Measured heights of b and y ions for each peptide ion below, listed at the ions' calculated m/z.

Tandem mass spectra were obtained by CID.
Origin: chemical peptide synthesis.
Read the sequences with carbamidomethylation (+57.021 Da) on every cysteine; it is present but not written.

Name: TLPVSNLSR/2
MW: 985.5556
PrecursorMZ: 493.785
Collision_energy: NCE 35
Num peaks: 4
215.1390 8 b2
386.7192 100 y7 2+
576.3100 2 y5
772.4312 30 y7

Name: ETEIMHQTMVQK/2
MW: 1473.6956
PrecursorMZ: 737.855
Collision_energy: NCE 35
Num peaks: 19
275.1714 12 y2
360.1401 18 b3
374.2398 12 y3
436.2263 12 y7 2+
473.2242 12 b4
505.2803 18 y4
558.2886 18 y9 2+
606.3279 29 y5
622.8099 24 y10 2+
664.8023 6 b11 2+
673.3338 47 y11 2+
869.3822 18 b7
871.4454 100 y7
970.4299 12 b8
1002.4860 76 y8
1101.4703 18 b9
1115.5699 18 y9
1200.5387 41 b10
1328.5973 29 b11

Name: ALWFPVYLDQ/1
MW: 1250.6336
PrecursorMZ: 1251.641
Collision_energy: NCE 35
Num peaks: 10
518.2762 5 b4
538.2507 5 y4
615.3289 4 b5
714.3973 24 b6
734.3719 100 y6
877.4607 46 b7
881.4404 55 y7
990.5447 75 b8
1067.5197 27 y8
1105.5717 43 b9

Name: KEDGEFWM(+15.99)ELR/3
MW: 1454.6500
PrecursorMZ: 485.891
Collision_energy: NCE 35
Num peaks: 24
175.1190 7 y1
187.0895 6 b3 2+
258.1448 5 b2
282.6441 17 y4 2+
288.2030 16 y2
353.6558 4 b6 2+
373.1718 6 b3
375.6838 53 y5 2+
417.2456 58 y3
430.1932 2 b4
446.6954 80 b7 2+
449.2180 27 y6 2+
520.2131 40 b8 2+
542.2501 4 y8 2+
559.2358 39 b5
564.2810 100 y4
584.7344 10 b9 2+
599.7635 4 y9 2+
641.2764 14 b10 2+
664.2848 2 y10 2+
706.3043 60 b6
750.3604 18 y5
892.3835 10 b7
897.4287 1 y6

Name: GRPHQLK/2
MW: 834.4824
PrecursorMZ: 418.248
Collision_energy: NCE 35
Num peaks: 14
147.1128 17 y1
214.1299 26 b2
224.6244 3 b4 2+
260.1969 25 y2
288.6537 71 b5 2+
311.6872 7 y5 2+
345.1957 95 b6 2+
388.2554 16 y3
389.7378 20 y6 2+
448.2415 46 b4
525.3143 2 y4
576.3001 61 b5
622.3671 55 y5
689.3842 100 b6

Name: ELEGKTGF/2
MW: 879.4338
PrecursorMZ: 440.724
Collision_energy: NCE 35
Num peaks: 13
166.0863 17 y1
223.1077 9 y2
226.6288 4 y4 2+
243.1339 5 b2
319.6609 49 y6 2+
324.1554 34 y3
372.1765 2 b3
376.2029 1 y7 2+
452.2504 11 y4
509.2718 100 y5
557.2930 2 b5
638.3144 22 y6
715.3621 5 b7

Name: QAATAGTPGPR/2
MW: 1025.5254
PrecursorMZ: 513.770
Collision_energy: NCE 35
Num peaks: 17
200.1030 7 b2
271.1401 7 b3
272.1717 2 y2
329.1932 2 y3
372.1878 6 b4
378.7036 5 y8 2+
414.2221 25 y9 2+
426.2459 75 y4
443.2249 8 b5
449.7407 1 y10 2+
500.2463 2 b6
527.2936 11 y5
584.3151 100 y6
601.2940 5 b7
655.3522 35 y7
756.3999 19 y8
827.4370 17 y9

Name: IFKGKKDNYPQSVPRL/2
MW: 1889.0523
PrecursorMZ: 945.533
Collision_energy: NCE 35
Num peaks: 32
288.2030 1 y2
385.2558 31 y3
389.2547 5 b3
446.2762 11 b4
484.3242 10 y4
571.3562 11 y5
574.3712 26 b5
658.8515 6 y11 2+
699.4148 6 y6
702.4661 18 b6
703.8750 6 b12 2+
722.8990 8 y12 2+
751.4097 42 y13 2+
753.4092 2 b13 2+
796.4676 97 y7
815.4572 52 y14 2+
817.4930 38 b7
879.9861 38 b15 2+
888.9914 85 y15 2+
931.5359 15 b8
959.5309 29 y8
1073.5739 100 y9
1094.5994 50 b9
1188.6007 93 y10
1191.6521 2 b10
1316.6957 82 y11
1319.7107 9 b11
1406.7427 8 b12
1444.7906 15 y12
1501.8121 43 y13
1505.8110 45 b13
1629.9071 4 y14

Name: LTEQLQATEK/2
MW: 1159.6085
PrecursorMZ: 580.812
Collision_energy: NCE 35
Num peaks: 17
215.1390 20 b2
276.1554 9 y2
344.1816 4 b3
377.2031 36 y3
448.2402 70 y4
472.2402 20 b4
473.7456 30 y8 2+
524.2695 29 y9 2+
585.3243 4 b5
689.3828 57 y6
713.3828 23 b6
784.4199 16 b7
817.4414 54 y7
885.4677 7 b8
946.4840 100 y8
1014.5102 7 b9
1047.5317 12 y9

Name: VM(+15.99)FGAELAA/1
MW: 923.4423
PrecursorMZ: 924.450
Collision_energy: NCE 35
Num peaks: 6
522.2381 5 b5
651.2807 13 b6
678.3457 11 y7
764.3647 61 b7
825.3811 32 y8
835.4019 100 b8

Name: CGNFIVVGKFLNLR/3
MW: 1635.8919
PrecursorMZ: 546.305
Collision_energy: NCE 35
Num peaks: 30
175.1190 8 y1
201.6266 6 y3 2+
218.0594 9 b2
258.1686 2 y4 2+
288.2030 5 y2
331.7029 3 y5 2+
332.1023 14 b3
395.7503 11 y6 2+
402.2459 22 y3
424.2610 38 y7 2+
473.7953 61 y8 2+
479.1707 14 b4
488.2577 6 b9 2+
515.3300 31 y4
523.3295 59 y9 2+
561.7919 6 b10 2+
579.8715 75 y10 2+
592.2548 8 b5
618.3339 3 b11 2+
653.4057 80 y11 2+
662.3984 52 y5
675.3553 6 b12 2+
691.3232 14 b6
710.4272 100 y12 2+
731.8974 11 b13 2+
738.9379 52 y13 2+
790.3916 11 b7
847.5148 20 y7
946.5833 9 y8
1045.6517 2 y9